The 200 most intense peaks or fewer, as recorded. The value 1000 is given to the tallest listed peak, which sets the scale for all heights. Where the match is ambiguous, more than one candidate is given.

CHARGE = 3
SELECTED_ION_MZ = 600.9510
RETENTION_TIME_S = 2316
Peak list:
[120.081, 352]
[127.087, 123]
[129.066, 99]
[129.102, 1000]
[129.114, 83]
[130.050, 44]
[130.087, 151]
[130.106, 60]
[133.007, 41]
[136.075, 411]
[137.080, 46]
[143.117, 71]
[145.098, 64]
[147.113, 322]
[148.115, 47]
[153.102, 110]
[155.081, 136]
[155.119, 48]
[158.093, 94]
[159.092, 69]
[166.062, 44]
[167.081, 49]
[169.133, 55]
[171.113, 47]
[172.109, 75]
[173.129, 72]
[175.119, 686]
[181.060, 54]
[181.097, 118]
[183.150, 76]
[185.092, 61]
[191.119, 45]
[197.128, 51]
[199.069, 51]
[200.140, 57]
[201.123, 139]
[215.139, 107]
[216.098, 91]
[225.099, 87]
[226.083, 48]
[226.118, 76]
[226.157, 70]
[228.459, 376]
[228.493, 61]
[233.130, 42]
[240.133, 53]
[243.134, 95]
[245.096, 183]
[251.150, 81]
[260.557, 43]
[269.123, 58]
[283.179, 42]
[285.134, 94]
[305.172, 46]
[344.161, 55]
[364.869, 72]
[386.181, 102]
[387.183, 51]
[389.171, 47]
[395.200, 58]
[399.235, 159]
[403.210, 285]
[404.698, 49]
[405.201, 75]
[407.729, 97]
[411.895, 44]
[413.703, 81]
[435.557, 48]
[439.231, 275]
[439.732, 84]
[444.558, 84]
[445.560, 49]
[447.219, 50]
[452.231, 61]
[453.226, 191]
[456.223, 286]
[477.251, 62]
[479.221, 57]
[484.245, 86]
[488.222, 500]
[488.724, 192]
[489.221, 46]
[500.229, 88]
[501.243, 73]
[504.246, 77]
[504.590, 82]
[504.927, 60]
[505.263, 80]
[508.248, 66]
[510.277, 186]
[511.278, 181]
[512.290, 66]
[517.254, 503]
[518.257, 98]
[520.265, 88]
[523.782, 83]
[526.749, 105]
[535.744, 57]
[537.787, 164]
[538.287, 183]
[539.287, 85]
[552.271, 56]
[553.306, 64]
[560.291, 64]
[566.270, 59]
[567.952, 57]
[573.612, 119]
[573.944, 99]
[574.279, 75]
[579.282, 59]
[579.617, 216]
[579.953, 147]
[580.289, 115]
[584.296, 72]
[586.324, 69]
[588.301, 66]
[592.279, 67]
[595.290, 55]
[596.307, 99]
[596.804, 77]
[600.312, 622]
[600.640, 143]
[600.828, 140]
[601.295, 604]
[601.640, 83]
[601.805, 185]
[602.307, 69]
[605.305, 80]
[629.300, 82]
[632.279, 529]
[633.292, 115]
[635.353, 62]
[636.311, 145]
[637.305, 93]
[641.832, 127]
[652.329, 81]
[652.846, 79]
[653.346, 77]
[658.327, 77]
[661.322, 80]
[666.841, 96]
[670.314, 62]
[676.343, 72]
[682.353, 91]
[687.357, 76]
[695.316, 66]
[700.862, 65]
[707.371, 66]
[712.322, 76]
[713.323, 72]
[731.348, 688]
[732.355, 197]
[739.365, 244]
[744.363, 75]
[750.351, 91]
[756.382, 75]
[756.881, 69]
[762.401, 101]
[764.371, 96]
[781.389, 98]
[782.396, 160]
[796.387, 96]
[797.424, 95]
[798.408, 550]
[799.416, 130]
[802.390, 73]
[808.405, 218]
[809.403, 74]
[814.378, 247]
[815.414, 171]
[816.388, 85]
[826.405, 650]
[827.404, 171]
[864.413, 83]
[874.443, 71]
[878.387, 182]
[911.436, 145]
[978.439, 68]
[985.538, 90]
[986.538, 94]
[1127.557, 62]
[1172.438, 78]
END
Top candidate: IERPGEGSPM(ox)VDNPMR [99%]
Mass error: +1.0 ppm
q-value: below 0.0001
Protein match: E3 ubiquitin-protein ligase UHRF1 (UHRF1, Q96T88)
Peak labels:
imm. R	129.114
y1-NH3	158.093
y1	175.119
b3-H2O^2	191.119
a2	215.139
b4-NH3^2	240.133
b2	243.134
internal-PM(ox)V	344.161
y3-NH3	386.181
y3-NH3 13C	387.183
b3	399.235
y3	403.210
b8-H2O^2	404.698
b8-NH3^2	405.201
b8^2	413.703
b9-H2O^2	453.226
y8-CH4SO^2	456.223
y8-H2O^2	479.221
y8^2	488.222
y8^2 13C	488.724
y8^2 13C2	489.221
y4-NH3	500.229
y4	517.254
y4 13C	518.257
b10-H2O^2	526.749
b10^2	535.744
b5	553.306
precursor-CH4SO^3	579.617
precursor-CH4SO^3 13C	579.953
precursor-CH4SO^3 13C2	580.289
y5	632.279
b6	682.353
y6	731.348
y6 13C	732.355
b7	739.365
a8	798.408
a8 13C	799.416
b8-H2O	808.405
b8-H2O 13C	809.403
b8	826.405
b8 13C	827.404
y7	878.387
y8-CH4SO	911.436

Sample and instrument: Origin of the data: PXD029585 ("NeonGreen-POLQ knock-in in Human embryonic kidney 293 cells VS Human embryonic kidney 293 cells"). Material from Homo sapiens was analysed. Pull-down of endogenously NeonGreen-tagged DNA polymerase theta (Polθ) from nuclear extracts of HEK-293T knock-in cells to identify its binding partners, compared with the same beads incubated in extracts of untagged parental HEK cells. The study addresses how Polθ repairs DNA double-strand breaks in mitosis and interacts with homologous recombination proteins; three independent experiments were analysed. The sample: strain: HEK-293T; material: nuclear extract; extract: mNeonGreen-Trap immunoprecipitation. Enzyme used for proteolysis: trypsin. Instrument: Orbitrap Exploris 480; fragmentation: HCD.